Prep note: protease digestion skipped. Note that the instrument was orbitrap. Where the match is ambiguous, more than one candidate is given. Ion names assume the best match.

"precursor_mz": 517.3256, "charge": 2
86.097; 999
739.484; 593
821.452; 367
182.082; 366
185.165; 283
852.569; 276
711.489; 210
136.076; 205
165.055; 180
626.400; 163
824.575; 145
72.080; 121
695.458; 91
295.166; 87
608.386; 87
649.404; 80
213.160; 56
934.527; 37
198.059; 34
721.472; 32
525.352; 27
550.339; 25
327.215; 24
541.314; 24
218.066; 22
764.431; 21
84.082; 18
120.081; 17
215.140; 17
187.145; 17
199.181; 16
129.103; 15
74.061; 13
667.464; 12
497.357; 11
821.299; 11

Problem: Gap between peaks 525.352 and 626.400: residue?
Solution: A gap of 101.048 fits threonine (T), residue mass 101.048.

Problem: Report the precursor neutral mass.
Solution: 1032.637 Da = 2 × (m/z − 1.00728).

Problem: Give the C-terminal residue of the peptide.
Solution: Y = tyrosine.

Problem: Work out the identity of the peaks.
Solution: 72.080 -> Imm-V; 74.061 -> Imm-T; 86.097 -> Imm-L/I; 136.076 -> Imm-Y; 182.082 -> y1; 187.145 -> int(TL-CO); 215.140 -> int(TL); 295.166 -> y2; 327.215 -> b3; 497.357 -> a5; 525.352 -> b5; 608.386 -> b6-H2O; 626.400 -> b6; 711.489 -> a7; 721.472 -> b7-H2O; 739.484 -> b7; 824.575 -> a8; 852.569 -> b8

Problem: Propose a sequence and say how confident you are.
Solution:
* AVRVVTLLY | 99%

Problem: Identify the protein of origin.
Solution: Nucleotide exchange factor SIL1 (SIL1, Q9H173), residues 329 to 337.

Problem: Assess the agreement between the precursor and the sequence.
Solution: The theoretical value, m/z 517.3239, yields a relative error of +3.4 ppm.

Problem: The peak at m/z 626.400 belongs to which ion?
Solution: m/z 626.400 is identified as b6, representing the first 6 residues (AVRVVT), charge 1+.

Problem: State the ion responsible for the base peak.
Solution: m/z 86.097, ion Imm-L/I, the immonium ion of leucine or isoleucine.